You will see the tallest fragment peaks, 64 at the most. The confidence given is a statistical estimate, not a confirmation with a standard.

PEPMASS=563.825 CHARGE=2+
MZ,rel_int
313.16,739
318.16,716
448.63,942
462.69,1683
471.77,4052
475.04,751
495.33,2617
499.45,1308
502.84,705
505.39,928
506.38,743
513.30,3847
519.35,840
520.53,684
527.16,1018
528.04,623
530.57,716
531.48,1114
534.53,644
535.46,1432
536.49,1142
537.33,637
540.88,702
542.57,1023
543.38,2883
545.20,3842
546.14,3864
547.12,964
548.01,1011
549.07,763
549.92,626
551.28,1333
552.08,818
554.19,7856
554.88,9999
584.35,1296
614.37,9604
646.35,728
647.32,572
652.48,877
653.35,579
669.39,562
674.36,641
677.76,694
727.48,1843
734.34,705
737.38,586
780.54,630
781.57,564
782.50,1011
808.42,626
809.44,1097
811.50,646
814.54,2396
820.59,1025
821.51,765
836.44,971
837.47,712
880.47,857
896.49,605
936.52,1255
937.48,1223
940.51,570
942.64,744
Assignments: b3 = 313.16, y9(2+) = 471.77, b5-H2O = 495.33, b5 = 513.30, y5 = 543.38, precursor-H2O(2+) = 554.88, b6 = 584.35, y6 = 614.37, y7 = 727.48, b8 = 780.54, y8 = 814.54, y9 = 942.64
Top candidate: AIQSLAPVAEK, probability 0.99
Mods: none
Cleavages seen: 6 of 10
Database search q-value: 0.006
Observed mass: 1125.635 Da

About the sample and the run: The sample was taken from Clostridioides difficile 630. Sample conditions: strain: 630Δerm; material: cells; extract: cytosolic protein fraction; medium: brain heart infusion (BHI) complex medium; time: late exponential phase; internal standard: 15N-labelled cells grown on 15N-CDCM. For digestion, trypsin was used. Data were collected with CID fragmentation on LTQ Orbitrap Velos. Fragment m/z values are accurate only to about 0.5.